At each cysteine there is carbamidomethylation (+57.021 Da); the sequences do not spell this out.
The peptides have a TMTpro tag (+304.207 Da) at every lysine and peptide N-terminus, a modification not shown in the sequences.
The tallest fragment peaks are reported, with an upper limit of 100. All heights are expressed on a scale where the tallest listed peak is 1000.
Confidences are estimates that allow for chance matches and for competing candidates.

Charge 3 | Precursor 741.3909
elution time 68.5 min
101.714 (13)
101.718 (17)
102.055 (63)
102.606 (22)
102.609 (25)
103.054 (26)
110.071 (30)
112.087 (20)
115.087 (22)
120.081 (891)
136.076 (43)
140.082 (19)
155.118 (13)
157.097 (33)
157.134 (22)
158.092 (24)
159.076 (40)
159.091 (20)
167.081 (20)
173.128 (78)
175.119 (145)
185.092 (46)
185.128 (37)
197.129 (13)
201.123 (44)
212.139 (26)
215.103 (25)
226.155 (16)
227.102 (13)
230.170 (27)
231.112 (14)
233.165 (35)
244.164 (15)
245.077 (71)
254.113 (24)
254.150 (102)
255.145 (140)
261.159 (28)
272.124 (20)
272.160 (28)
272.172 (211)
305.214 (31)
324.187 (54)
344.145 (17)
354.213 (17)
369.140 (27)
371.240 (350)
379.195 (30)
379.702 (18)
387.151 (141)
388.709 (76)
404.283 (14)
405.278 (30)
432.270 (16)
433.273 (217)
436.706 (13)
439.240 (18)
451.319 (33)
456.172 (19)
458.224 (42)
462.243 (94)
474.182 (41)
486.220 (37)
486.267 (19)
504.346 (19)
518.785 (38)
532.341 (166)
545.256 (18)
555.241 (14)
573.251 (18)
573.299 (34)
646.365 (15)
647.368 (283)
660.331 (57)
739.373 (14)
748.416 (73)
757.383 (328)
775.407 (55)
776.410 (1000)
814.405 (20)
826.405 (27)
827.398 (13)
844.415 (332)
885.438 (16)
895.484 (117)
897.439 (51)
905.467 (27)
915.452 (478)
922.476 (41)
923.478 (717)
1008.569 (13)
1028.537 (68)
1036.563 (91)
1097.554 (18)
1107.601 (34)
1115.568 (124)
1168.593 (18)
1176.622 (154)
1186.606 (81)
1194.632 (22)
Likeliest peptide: QVDEFLASIASPSSDVPR [99%]
Mods: only the fixed ones; Formula: C91[13C]7H157N23[15N]2O33; Calculated monoisotopic mass: 2221.1551 Da; Precursor mass error: -1.9 ppm; Backbone bonds with an ion: 17 of 17; Observed mass: 2221.151 Da; Stretches of unproven order: none
Matched peaks:
102.055 imm E
112.087 imm R-NH3
120.081 imm F
157.097 int SP-CO
157.134 int LA-CO
158.092 y1-NH3
159.076 int AS
167.081 int SP-H2O
173.128 int SI-CO
175.119 y1
185.092 int SP
185.128 int LA
197.129 int VP
201.123 int SI
215.103 int VD
233.165 int FL-CO
245.077 int DE
254.113 int SPS-H2O
254.150 int LAS-H2O
255.145 y2-NH3
261.159 int FL
272.124 int SPS
272.160 int LAS
272.172 y2
305.214 cleaved tag
344.145 int VDE
354.213 y3-NH3
371.240 y3
379.195 y7(2+)
387.151 int PSSD
405.278 a1
433.273 b1
486.220 int PSSDV
486.267 y4
504.346 a2
532.341 b2
573.299 y5
647.368 b3
660.331 y6
739.373 y7-H2O
748.416 a4
757.383 y7
776.410 b4
826.405 y8-H2O
844.415 y8
895.484 a5
897.439 y9-H2O
905.467 b5-H2O
915.452 y9
923.478 b5
1008.569 a6
1028.537 y10
1036.563 b6
1097.554 y11-H2O
1107.601 b7
1115.568 y11
1168.593 y12-H2O
1176.622 b8-H2O
1186.606 y12
1194.632 b8

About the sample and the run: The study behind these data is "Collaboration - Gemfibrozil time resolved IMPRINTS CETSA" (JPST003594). Sample from Homo sapiens. Sample details: strain: PC3; fraction: 12. Digested with trypsin. Acquisition: HCD on Q Exactive.